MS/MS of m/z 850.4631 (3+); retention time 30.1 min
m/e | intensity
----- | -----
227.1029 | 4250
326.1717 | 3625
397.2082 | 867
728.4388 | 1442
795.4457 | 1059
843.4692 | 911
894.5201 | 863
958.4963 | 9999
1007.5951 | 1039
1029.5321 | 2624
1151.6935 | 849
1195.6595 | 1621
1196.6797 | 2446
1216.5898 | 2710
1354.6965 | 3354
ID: RTSHITVVLSTPEVAPAAAGDSNKK
How sure: 90%
Modifications: none
Elemental formula: C109H185N33O37
Calculated mass: 2548.3609 Da
Precursor error: +2.6 ppm
Matched intensity: 74%
Neutral mass: 2548.367 Da
Order taken from the database: R1-V7, S10-T11, P12-V14, P16-K25
Explained peaks:
mz,ion
958.4963,y10
227.1029,internal PE
326.1717,internal PEV
1354.6965,y14
1029.5321,y11
795.4457,b7
1007.5951,b9
397.2082,internal PEVA
894.5201,b8

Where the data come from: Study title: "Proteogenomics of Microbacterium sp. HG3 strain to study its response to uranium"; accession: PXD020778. Biological source: Microbacterium sp. Conditions of this sample: strain: HG3. Proteins were cut into peptides with trypsin. Instrument of acquisition: Q Exactive HF.